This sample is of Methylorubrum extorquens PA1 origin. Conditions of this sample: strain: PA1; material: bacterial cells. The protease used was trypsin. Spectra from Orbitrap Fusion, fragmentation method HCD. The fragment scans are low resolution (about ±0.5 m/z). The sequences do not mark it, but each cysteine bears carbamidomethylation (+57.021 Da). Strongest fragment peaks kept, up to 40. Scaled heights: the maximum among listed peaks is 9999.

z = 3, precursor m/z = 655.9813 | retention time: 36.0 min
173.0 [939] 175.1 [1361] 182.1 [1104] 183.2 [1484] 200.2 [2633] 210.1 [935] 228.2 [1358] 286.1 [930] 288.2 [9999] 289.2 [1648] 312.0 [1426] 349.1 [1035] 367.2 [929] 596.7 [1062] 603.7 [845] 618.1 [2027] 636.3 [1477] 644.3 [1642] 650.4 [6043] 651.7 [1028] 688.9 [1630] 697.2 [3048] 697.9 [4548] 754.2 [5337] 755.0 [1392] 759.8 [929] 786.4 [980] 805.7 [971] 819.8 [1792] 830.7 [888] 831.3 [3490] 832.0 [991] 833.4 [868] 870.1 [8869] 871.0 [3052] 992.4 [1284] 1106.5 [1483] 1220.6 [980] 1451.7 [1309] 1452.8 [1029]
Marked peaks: y1 +R at 175.1; y2 +L at 288.2; y11 2+ at 596.7; y13 2+ +NS at 697.2; y14 2+ +L at 754.2; y15 2+ +M at 819.8; y16 2+ +T at 870.1; b2 +QV at 228.2; b8 at 831.3; b2-H2O at 210.1; b3-NH3 at 312.0; a2 at 200.2; parent-H2O 3+ at 650.4
Likeliest peptide: QVTMLNSGESGDRTSDLR
Match probability: 90%
Elemental formula: C77H132N26O32S
Mass error: -0.0 ppm
Matched intensity: 56%
Bond coverage: 8 of 17
Measured neutral mass: 1964.922 Da